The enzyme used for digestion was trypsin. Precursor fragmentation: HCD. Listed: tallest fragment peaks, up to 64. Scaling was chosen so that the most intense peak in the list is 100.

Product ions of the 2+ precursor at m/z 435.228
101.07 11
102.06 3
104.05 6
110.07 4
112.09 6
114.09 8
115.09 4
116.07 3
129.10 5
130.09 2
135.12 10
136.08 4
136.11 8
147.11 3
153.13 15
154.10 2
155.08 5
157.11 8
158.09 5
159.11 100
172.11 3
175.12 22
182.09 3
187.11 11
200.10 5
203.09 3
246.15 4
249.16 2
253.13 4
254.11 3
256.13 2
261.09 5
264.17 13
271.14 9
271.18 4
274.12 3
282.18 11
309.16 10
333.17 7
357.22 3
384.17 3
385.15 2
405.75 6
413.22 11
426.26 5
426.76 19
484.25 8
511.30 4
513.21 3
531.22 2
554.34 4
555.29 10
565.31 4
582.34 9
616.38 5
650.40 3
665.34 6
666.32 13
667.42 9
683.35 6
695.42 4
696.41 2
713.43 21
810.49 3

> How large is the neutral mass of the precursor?
Computed: 868.441 Da. Method: (m/z − 1.00728) × 2.

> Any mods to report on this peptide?
Yes. Mods: a heavy SILAC label on K8.

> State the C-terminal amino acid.
It is lysine (K).

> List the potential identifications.
SVQAAMEK(+6)
Confidence in the match: 0.99

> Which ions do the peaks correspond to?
{"153.13": "y1", "282.18": "y2", "413.22": "y3", "484.25": "y4", "555.29": "y5", "683.35": "y6", "187.11": "b2", "135.12": "y1-H2O", "136.11": "y1-NH3", "264.17": "y2-H2O", "665.34": "y6-H2O", "666.32": "y6-NH3", "333.17": "y6-H2O++", "159.11": "a2", "172.11": "int(QA-CO)", "200.10": "int(QA)", "203.09": "int(AM)", "261.09": "int(ME)", "271.14": "int(QAA)", "274.12": "int(AAM)", "101.07": "imm. Q", "102.06": "imm. E", "104.05": "imm. M"}

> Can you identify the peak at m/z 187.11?
The peak at m/z 187.11 is b2: the first 2 residues (SV), charge 1+.

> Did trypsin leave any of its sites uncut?
Missed cleavages: none.